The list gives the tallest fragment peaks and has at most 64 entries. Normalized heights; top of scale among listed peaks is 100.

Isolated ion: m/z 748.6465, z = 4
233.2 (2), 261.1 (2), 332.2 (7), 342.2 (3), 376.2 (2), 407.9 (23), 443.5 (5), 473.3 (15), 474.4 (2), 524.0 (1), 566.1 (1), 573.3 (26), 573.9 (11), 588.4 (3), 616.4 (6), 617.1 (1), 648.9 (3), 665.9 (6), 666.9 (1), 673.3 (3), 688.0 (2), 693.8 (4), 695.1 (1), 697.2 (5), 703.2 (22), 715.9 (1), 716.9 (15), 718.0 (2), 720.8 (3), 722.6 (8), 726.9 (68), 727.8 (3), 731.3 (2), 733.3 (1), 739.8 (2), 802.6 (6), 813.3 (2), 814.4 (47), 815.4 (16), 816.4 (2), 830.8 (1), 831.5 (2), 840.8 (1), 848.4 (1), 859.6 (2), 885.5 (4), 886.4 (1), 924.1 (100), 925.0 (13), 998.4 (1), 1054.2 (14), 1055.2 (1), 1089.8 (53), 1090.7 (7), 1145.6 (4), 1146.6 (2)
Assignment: (+229.16)-SAK(+229.16)EQGATVLC(+57.02)GGEPYAPEDPK(+229.16)
Confidence: near certain, 99%
Mods: a TMT 6/10/11-plex tag on the N-terminus, a TMT 6/10/11-plex tag on K3, carbamidomethylation on C11 and a TMT 6/10/11-plex tag on K22
Formula: C122[13C]12H214N29[15N]3O42S
Calculated monoisotopic mass: 2990.5628 Da
Matched intensity: 62%
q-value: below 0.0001
Protein's organism: Rattus norvegicus
Observed mass: 2990.557 Da
Residues whose order the peaks leave open: S1-T8, P15-Y16, P18-E19, P21-K22
Assigned peaks:
407.9 → y(5)²⁺
473.3 → y(2)
474.4 → y(2)+i
573.3 → y(8)²⁺
588.4 → y(3)
616.4 → b(8)²⁺
665.9 → b(9)²⁺
722.6 → b(10)²⁺
802.6 → b(11)²⁺
814.4 → y(5)
815.4 → y(5)+i
859.6 → b(13)²⁺
885.5 → y(6)
886.4 → y(6)+i
924.1 → b(14)²⁺
1054.2 → b(16)²⁺
1089.8 → b(17)²⁺
1145.6 → y(8)
1146.6 → y(8)+i

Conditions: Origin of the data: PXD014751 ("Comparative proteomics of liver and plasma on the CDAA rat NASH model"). Sample organism: Rattus norvegicus. Experimental condition: strain: Han Wistar (RjHan:WI); time: 12 weeks on diet; diet: CDAA and CSAA animals mixed in one TMT plex. Digest: trypsin. Note that the data were acquired on Orbitrap Fusion Lumos with CID fragmentation. MS2 resolution: low (0.5 m/z tolerance).